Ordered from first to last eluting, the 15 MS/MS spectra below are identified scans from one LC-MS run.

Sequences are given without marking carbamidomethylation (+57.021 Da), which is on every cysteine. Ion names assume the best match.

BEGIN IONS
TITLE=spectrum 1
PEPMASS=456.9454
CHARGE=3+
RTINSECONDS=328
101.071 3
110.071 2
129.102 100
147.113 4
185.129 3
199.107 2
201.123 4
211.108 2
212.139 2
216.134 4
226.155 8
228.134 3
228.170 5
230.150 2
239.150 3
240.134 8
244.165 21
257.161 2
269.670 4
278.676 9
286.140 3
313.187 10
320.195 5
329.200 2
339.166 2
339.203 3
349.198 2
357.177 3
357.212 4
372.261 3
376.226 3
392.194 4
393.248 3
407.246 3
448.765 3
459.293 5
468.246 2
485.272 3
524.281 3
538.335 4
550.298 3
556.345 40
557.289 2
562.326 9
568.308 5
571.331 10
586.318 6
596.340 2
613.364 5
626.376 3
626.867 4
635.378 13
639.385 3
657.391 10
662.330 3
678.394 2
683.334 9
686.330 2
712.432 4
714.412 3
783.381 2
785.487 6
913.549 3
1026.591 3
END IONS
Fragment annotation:
y1	147.11
y2	244.17
y3	372.26
y4	459.29
y4(2+)	230.15
y5	556.35
y5(2+)	278.68
y6	657.39
y6(2+)	329.20
y7	785.49
y7(2+)	393.25
y8	913.55
y10(2+)	571.33
y11(2+)	635.38
b2	228.17
b3	357.21
b6	712.43
b7(2+)	407.25
y1-H2O	129.10
y2-H2O	226.16
y5-H2O	538.34
y5-H2O(2+)	269.67
y6-H2O	639.39
y6-H2O(2+)	320.20
y8-NH3(2+)	448.77
y10-H2O(2+)	562.33
y11-H2O(2+)	626.38
y11-NH3(2+)	626.87
b3-H2O	339.20
int TP	199.11
int SK	216.13
int VQ	228.13
int QK	257.16
int TPS	286.14
int PSK	313.19
int EVQ-H2O	339.17
int EVQ	357.18
int KEVQ	485.27
imm Q	101.07
Assignment: VKEVQKTPSKPK
Confidence: near certain, 99%
Competing matches: none

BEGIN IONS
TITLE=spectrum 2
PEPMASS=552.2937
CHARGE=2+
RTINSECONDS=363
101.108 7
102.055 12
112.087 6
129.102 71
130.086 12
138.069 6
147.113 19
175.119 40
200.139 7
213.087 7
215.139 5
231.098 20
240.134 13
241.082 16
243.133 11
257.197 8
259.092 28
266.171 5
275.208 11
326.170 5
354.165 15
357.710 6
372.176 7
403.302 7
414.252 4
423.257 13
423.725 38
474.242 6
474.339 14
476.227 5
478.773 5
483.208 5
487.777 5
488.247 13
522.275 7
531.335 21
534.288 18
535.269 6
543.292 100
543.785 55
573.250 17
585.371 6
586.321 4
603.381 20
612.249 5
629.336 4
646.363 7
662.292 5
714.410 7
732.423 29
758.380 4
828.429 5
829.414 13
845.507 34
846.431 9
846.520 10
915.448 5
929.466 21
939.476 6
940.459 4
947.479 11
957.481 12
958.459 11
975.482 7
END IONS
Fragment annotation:
y1	175.12
y4	531.34
y4(2+)	266.17
y5	646.36
y7(2+)	423.73
y8	975.48
y8(2+)	488.25
b5	573.25
b8	929.47
y5-NH3	629.34
y6-NH3	758.38
y7-H2O	828.43
y7-NH3	829.41
y8-H2O	957.48
y8-NH3	958.46
b2-H2O	240.13
a1	101.11
p-H2O(2+)	543.29
p-NH3(2+)	543.79
imm E	102.06
imm R-NH3	112.09
Assignment: KEAEDSLRR
Confidence: near certain, 99%
Competing matches: none

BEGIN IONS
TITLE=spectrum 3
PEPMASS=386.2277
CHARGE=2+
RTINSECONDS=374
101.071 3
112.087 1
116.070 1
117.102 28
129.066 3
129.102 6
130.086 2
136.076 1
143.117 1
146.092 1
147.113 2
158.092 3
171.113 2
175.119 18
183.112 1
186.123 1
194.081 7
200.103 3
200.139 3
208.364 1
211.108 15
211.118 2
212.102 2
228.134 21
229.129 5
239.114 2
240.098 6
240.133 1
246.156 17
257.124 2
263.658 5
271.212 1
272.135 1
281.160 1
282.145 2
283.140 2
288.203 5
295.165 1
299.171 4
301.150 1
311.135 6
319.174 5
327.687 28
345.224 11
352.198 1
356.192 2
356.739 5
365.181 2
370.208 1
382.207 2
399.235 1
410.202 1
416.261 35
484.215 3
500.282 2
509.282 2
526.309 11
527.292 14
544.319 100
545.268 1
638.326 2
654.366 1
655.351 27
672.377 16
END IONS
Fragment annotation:
y1	175.12
y2	246.16
y3	345.22
y4	416.26
y5	544.32
y6	672.38
b2	228.13
b3	356.19
y1-NH3	158.09
y2-NH3	229.13
y4-NH3	399.24
y5-NH3	527.29
y6-NH3	655.35
b2-NH3	211.11
b4-NH3	410.20
a2	200.14
int AV-CO	143.12
int AV	171.11
int QA	200.10
int QQ	257.12
int QAV	299.17
int QAVA	370.21
imm Q	101.07
imm R-NH3	112.09
Assignment: VQQAVAR
Confidence: near certain, 99%
Competing matches: none

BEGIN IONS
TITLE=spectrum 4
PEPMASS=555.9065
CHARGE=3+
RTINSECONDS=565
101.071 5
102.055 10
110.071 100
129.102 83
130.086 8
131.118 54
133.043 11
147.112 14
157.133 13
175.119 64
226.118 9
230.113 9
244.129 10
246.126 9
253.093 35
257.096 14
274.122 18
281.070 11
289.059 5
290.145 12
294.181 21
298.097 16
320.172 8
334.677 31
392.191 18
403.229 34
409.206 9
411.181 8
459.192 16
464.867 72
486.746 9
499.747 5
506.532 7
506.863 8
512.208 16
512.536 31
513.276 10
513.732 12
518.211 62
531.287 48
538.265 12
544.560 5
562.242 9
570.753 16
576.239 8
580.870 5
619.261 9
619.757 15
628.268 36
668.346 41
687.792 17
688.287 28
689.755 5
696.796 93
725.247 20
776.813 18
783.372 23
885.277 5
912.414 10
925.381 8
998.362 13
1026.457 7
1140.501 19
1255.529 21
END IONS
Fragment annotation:
y1	175.12
y2	290.15
y3	403.23
y4	531.29
y5	668.35
y5(2+)	334.68
y6	783.37
y6(2+)	392.19
y7	912.41
y8	1026.46
y8(2+)	513.73
y9	1140.50
y9(2+)	570.75
y10	1255.53
y10(2+)	628.27
y11(2+)	696.80
y11(3+)	464.87
y12(2+)	776.81
y12(3+)	518.21
b2	274.12
b3	411.18
b8	998.36
y4-H2O	513.28
y9-NH3(2+)	562.24
y10-H2O(2+)	619.26
y10-NH3(2+)	619.76
y11-H2O(2+)	687.79
y11-NH3(2+)	688.29
a2	246.13
int HD	253.09
int CH	298.10
imm Q	101.07
imm E	102.06
imm H	110.07
imm C(cam)	133.04
Assignment: LCHDNNEDHQLDR
Confidence: near certain, 99%
Competing matches: none

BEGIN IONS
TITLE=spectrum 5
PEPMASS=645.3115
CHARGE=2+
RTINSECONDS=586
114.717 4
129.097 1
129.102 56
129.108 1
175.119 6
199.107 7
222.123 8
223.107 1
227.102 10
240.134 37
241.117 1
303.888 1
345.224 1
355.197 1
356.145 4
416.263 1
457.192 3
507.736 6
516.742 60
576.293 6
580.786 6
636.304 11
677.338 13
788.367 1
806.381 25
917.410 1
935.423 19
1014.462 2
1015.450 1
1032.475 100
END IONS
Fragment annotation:
y1	175.12
y3	345.22
y4	416.26
y5	576.29
y6	677.34
y7	806.38
y8	935.42
y9	1032.48
y9(2+)	516.74
y10(2+)	580.79
b3	355.20
y7-H2O	788.37
y8-H2O	917.41
y9-H2O	1014.46
y9-NH3	1015.45
y9-H2O(2+)	507.74
b2-H2O	240.13
b2-NH3	241.12
p-H2O(2+)	636.30
int PE-CO	199.11
int PE	227.10
int PEE	356.15
int PEET	457.19
Assignment: EKPEETCAAVR
Confidence: near certain, 99%
Competing matches: none

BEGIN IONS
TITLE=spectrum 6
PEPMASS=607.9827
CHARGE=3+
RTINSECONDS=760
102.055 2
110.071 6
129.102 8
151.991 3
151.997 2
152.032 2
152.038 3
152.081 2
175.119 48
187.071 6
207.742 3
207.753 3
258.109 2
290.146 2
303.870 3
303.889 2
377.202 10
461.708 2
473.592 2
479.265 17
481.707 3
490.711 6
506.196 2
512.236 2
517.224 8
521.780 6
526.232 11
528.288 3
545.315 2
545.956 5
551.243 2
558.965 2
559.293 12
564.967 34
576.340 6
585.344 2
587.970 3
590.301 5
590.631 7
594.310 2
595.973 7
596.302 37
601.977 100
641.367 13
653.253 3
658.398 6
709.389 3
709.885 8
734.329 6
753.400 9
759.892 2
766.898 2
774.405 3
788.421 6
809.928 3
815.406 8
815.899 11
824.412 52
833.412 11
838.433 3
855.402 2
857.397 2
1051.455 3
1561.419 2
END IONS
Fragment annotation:
y1	175.12
y2	290.15
y4	545.32
y5	658.40
y10(2+)	585.34
y14(3+)	545.96
y15(3+)	564.97
b2	187.07
b3	258.11
b6	653.25
b9(2+)	490.71
b10	1051.46
b10(2+)	526.23
b14(2+)	766.90
b15(2+)	824.41
y4-NH3	528.29
y5-NH3	641.37
y10-H2O(2+)	576.34
y12-H2O(2+)	709.39
y12-NH3(2+)	709.89
y13-NH3(2+)	774.41
y14-NH3(2+)	809.93
y15-NH3(2+)	838.43
b5-H2O	506.20
b9-H2O(2+)	481.71
b10-H2O(2+)	517.22
b15-H2O(2+)	815.41
b15-NH3(2+)	815.90
a1	102.06
p-H2O(3+)	601.98
imm H	110.07
Assignment: EGAEHERGNAILVRDR
Confidence: near certain, 99%
Competing matches: none

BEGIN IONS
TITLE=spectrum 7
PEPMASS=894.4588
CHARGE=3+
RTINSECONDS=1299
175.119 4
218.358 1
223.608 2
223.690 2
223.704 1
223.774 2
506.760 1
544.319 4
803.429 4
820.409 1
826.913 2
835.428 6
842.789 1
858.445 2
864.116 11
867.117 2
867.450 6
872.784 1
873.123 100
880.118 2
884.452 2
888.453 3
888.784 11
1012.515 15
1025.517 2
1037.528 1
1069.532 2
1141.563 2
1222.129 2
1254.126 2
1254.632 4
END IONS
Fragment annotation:
y1	175.12
y5	544.32
y9	858.45
y11	1012.52
y11(2+)	506.76
y12	1141.56
y13	1254.63
y16(2+)	820.41
b14(2+)	835.43
b20(2+)	1069.53
b24(2+)	1254.13
b9-NH3	1025.52
b14-NH3(2+)	826.91
p-CH4SO(3+)	873.12
p-H2O(3+)	888.45
p-NH3(3+)	888.78
Assignment: M[Oxidation]TSPSRRPIPCKLEPGGGAEAQAVR
Confidence: very likely, 90%
Competing matches: none

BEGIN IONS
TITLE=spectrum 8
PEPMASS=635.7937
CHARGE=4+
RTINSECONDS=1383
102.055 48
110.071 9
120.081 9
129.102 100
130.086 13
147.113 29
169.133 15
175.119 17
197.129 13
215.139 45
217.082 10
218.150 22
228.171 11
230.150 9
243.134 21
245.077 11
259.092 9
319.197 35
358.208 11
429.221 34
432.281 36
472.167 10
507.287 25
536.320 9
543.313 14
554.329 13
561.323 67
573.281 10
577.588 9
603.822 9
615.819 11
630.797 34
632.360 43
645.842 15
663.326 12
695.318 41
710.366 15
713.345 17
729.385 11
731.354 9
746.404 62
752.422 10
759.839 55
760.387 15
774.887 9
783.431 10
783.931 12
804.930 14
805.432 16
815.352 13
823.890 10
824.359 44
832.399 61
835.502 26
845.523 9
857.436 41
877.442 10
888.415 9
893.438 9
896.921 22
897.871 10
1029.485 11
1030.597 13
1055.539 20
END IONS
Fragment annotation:
y1	147.11
y2	218.15
y3	319.20
y4	432.28
y5	561.32
y6	632.36
y7	746.40
y8	893.44
b2	228.17
b9(2+)	573.28
b10(2+)	630.80
b11(2+)	695.32
b12(2+)	759.84
b13(2+)	824.36
b14(2+)	897.87
y1-H2O	129.10
y1-NH3	130.09
y5-H2O	543.31
y15-H2O(2+)	888.42
b13-H2O(2+)	815.35
int LT-H2O	197.13
int LT	215.14
int ED-CO	217.08
int LE	243.13
int ED	245.08
int EE	259.09
imm E	102.06
Assignment: VKEM[Oxidation]NERLEDEEEM[Oxidation]NAELTAK
Confidence: near certain, 99%
Competing matches: none

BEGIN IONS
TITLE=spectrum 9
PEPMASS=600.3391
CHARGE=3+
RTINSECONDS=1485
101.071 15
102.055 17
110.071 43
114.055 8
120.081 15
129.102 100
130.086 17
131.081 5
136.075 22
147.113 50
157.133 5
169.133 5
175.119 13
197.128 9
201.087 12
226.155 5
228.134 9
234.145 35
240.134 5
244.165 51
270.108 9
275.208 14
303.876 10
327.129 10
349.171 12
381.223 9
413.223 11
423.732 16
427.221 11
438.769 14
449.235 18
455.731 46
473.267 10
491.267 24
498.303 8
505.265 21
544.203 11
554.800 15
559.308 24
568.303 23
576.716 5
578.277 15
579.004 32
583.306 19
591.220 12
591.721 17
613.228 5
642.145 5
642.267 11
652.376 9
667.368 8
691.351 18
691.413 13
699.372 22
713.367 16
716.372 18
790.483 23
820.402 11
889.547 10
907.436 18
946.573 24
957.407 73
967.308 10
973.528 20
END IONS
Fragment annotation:
y1	147.11
y2	275.21
y6	691.41
y7	790.48
y8	889.55
y9	946.57
b4	498.30
b6	716.37
b7(2+)	427.22
b8(2+)	455.73
b9(2+)	505.27
b10(2+)	554.80
b11(2+)	583.31
b13(2+)	713.37
y1-H2O	129.10
y1-NH3	130.09
b6-CH4SO	652.38
p-CH4SO(3+)	579.00
imm H	110.07
imm Y	136.08
Assignment: IRIDAM[Oxidation]HGVVGPYVKK
Confidence: near certain, 99%
Competing matches: none

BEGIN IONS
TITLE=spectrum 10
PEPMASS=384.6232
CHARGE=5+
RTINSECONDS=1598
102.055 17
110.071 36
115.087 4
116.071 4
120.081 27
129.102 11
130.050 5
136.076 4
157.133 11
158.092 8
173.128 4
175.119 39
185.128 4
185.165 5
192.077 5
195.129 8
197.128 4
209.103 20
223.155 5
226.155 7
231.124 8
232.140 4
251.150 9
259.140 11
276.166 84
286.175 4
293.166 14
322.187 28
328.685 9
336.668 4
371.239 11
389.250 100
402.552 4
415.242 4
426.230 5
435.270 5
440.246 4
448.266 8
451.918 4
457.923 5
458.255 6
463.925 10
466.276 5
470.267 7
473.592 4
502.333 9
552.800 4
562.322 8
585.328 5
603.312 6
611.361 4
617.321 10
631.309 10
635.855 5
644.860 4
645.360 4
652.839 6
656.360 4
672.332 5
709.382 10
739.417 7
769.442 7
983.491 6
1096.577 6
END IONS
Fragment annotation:
y1	175.12
y2	276.17
y3	389.25
y3(2+)	195.13
y4	502.33
b2	185.13
b3	322.19
b4	435.27
b11(2+)	644.86
b12(2+)	709.38
y1-NH3	158.09
y2-NH3	259.14
y3-H2O	371.24
b7-H2O	769.44
b11-H2O(2+)	635.86
a2	157.13
int AH	209.10
int HL-CO	223.16
int PK	226.16
int HL	251.15
int HLSK	466.28
int PKFEE	631.31
imm E	102.06
imm H	110.07
imm F	120.08
b11(2+) iso1	645.36
Assignment: LAHLSKHPKFEEILTR
Confidence: near certain, 99%
Competing matches: none

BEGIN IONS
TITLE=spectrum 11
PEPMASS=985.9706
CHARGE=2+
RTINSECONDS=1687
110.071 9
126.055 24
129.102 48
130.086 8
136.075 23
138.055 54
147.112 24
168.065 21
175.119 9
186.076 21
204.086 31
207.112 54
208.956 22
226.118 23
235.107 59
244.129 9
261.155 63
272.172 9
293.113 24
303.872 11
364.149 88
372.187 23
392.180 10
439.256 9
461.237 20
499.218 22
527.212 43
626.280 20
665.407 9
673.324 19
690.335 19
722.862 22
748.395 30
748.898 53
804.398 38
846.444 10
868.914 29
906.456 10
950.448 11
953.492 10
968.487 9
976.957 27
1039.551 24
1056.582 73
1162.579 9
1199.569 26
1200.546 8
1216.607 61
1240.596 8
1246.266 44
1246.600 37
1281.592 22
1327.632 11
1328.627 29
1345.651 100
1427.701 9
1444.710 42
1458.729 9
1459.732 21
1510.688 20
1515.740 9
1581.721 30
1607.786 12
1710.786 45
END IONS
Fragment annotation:
y1	147.11
y2	261.16
y4	461.24
y7	690.34
y8	846.44
y10	1056.58
y11	1216.61
y12	1345.65
y12(2+)	673.32
y13	1444.71
y13(2+)	722.86
y14	1607.79
y14(2+)	804.40
y15(2+)	868.91
y16(2+)	950.45
b2	235.11
b3	364.15
b4	527.21
b5	626.28
b10	1281.59
b13	1510.69
b14	1581.72
b15	1710.79
y1-H2O	129.10
y1-NH3	130.09
y2-NH3	244.13
y3-H2O	372.19
y10-NH3	1039.55
y11-NH3	1199.57
y12-H2O	1327.63
y12-NH3	1328.63
y13-NH3	1427.70
a2	207.11
a4	499.22
p-H2O(2+)	976.96
int YE	293.11
int EYV	392.18
imm Y	136.08
Assignment: AYEYVECPIRGTAAENK
Confidence: near certain, 99%
Competing matches: none

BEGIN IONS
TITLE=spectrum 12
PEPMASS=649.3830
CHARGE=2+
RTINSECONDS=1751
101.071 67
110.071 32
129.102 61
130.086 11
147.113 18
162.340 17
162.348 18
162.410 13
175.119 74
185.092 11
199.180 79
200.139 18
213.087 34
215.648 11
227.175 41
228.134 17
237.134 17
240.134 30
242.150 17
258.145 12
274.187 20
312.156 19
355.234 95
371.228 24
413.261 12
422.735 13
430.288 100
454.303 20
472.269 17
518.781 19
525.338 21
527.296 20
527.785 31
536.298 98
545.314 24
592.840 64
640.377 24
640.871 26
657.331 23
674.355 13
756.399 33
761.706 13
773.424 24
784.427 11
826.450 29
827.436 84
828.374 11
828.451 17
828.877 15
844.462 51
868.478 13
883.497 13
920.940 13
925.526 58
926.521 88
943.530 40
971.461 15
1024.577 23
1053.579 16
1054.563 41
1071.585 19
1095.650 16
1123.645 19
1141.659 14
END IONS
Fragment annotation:
y1	175.12
y2	274.19
y3	430.29
y4	545.31
y5	674.36
y6	773.42
y7	844.46
y7(2+)	422.74
y8	943.53
y8(2+)	472.27
y9	1071.59
y9(2+)	536.30
y10(2+)	592.84
b2	227.18
b3	355.23
b4	454.30
b5	525.34
b8	868.48
b9	1024.58
b10	1123.65
y3-NH3	413.26
y5-NH3	657.33
y6-NH3	756.40
y7-H2O	826.45
y7-NH3	827.44
y8-H2O	925.53
y9-H2O	1053.58
y9-NH3	1054.56
y9-NH3(2+)	527.79
a2	199.18
a10	1095.65
p-H2O(2+)	640.38
p-NH3(2+)	640.87
int QV-CO	200.14
int QV	228.13
int LQ	242.15
imm Q	101.07
Assignment: LLQVAVEDRVR
Confidence: near certain, 99%
Competing matches: none

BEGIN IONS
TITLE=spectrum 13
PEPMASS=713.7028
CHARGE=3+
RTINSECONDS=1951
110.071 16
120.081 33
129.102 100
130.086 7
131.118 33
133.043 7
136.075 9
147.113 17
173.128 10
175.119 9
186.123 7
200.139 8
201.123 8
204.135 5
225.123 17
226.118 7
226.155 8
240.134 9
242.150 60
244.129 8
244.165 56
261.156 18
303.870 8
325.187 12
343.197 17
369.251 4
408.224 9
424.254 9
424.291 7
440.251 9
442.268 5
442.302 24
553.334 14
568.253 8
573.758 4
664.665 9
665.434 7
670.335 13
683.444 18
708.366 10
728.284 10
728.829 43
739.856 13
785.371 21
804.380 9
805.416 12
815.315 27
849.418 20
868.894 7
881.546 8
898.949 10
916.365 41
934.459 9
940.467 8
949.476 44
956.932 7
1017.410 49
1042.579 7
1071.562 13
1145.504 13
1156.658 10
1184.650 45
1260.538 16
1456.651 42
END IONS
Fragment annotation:
y1	147.11
y2	204.14
y3	261.16
y4	408.22
y5	568.25
y6	728.28
y7	815.32
y8	916.37
y9	1017.41
y10	1145.50
y11	1260.54
y13	1456.65
y13(2+)	728.83
y14(2+)	785.37
y15(2+)	849.42
y16(2+)	898.95
y17(2+)	949.48
b2	242.15
b3	343.20
b4	442.27
b6	683.44
y1-H2O	129.10
y1-NH3	130.09
y2-H2O	186.12
y3-NH3	244.13
y17-H2O(2+)	940.47
b2-NH3	225.12
b3-H2O	325.19
b4-H2O	424.25
b5-NH3	553.33
b6-H2O	665.43
int TV-CO	173.13
int TV	201.12
int PVDK	440.25
int TVKL	442.30
imm F	120.08
imm C(cam)	133.04
Assignment: LQTVKLPVDKTTSCCFGGK
Confidence: near certain, 99%
Competing matches: none

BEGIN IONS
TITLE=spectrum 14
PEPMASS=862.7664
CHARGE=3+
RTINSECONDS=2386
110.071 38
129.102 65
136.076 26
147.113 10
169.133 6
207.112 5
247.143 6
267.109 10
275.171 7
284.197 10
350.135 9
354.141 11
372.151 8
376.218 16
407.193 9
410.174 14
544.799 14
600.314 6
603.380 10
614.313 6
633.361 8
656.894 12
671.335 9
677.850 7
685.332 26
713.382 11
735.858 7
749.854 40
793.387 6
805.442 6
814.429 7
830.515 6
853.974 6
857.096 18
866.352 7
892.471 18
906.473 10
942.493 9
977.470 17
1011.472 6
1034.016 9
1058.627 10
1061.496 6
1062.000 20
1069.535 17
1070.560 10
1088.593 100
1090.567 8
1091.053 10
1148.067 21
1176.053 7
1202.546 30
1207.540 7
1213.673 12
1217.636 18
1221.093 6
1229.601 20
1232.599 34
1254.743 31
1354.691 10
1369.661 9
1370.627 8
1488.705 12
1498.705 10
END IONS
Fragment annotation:
y1	147.11
y2	275.17
y3	376.22
y5	603.38
y7	805.44
y8	892.47
y10	1088.59
y10(2+)	544.80
y11	1217.64
y12	1354.69
y12(2+)	677.85
y16(2+)	977.47
y17(2+)	1034.02
y19(2+)	1148.07
y20(2+)	1229.60
b3	407.19
b5	633.36
b6	793.39
b7	906.47
b8	1069.54
b9	1232.60
b10	1369.66
b10(2+)	685.33
b11	1498.71
b11(2+)	749.85
y1-H2O	129.10
y11-H2O(2+)	600.31
y20-NH3(2+)	1221.09
p-NH3(3+)	857.10
int HE	267.11
int PVSSDK	614.31
imm H	110.07
imm Y	136.08
Assignment: KYDLLCLYYHEPVSSDKVTQK
Confidence: near certain, 99%
Competing matches: none

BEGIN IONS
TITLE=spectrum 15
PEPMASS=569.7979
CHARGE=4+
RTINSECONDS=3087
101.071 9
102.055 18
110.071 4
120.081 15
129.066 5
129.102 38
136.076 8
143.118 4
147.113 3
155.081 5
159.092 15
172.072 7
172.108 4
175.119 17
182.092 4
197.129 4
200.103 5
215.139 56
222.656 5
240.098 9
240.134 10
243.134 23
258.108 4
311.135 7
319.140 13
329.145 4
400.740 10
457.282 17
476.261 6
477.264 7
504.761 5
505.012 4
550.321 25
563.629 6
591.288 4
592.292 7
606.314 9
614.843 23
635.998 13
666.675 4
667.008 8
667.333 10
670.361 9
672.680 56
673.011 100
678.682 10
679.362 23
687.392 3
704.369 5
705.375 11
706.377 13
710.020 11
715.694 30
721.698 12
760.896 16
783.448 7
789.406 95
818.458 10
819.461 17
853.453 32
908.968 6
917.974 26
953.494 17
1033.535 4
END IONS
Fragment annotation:
y1	175.12
y3(2+)	222.66
y5	687.39
y6(2+)	400.74
y7(2+)	457.28
y8(2+)	550.32
y9(2+)	614.84
y10(2+)	679.36
y11(2+)	760.90
y12(2+)	789.41
y13(2+)	853.45
y14(2+)	917.97
y15(2+)	953.49
y15(3+)	636.00
y16(3+)	678.68
y17(3+)	721.70
b2	243.13
y5-NH3	670.36
y6-NH3	783.45
y14-H2O(2+)	908.97
a2	215.14
int QA-CO	172.11
int QA	200.10
int EQ-H2O	240.10
int EQ	258.11
int EQA-H2O	311.14
int EQA	329.15
imm Q	101.07
imm E	102.06
imm Y	136.08
imm W	159.09
Assignment: LEQAEKGYEEWLLNEIRR
Confidence: near certain, 99%
Competing matches: none

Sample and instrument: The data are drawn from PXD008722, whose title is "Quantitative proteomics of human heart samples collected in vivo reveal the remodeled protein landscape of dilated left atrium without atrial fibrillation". Source species: Homo sapiens. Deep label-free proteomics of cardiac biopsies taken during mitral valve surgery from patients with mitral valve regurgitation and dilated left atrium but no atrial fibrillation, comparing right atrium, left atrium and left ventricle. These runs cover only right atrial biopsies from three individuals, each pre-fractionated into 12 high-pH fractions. Sample details: material: right atrium biopsy; clinical group: mitral valve regurgitation; fraction: 5. Peptides were produced with trypsin as the protease. Instrument: Q Exactive (fragmentation by HCD).